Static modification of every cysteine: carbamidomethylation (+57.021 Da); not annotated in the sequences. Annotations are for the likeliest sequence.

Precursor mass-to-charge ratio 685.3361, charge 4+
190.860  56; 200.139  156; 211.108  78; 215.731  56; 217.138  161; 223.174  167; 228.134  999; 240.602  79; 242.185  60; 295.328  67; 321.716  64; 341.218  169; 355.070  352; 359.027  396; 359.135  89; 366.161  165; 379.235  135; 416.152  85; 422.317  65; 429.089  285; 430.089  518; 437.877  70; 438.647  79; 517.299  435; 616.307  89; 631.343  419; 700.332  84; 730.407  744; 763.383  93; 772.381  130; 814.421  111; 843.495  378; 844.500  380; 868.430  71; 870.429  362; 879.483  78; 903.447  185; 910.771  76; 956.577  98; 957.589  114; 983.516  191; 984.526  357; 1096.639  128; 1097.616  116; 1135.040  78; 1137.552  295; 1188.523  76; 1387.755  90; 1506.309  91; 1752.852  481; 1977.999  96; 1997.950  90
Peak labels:
a2	200.14
b2-NH3	211.11
b2	228.13
y2-H2O	242.19
b3	341.22
int. GWD	359.14
int. PMH	366.16
y9	1137.55
y14	1752.85
Ranking:
1. LNLMGWDGVPMHHISFWDNEVLK [0.60]
2. none of these [0.40]

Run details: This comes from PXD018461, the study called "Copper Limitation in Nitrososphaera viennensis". The sample was prepared from Nitrososphaera viennensis EN76. Sample conditions: strain: EN76; material: cells; treatment: copper limitation (TETA chelator); time: 13 days; extract: TRIzol protein extract. Digestion enzyme: trypsin. Instrument = Q Exactive Plus. Fragment m/z values are singly charged equivalents where a charge could be assigned, and as recorded otherwise.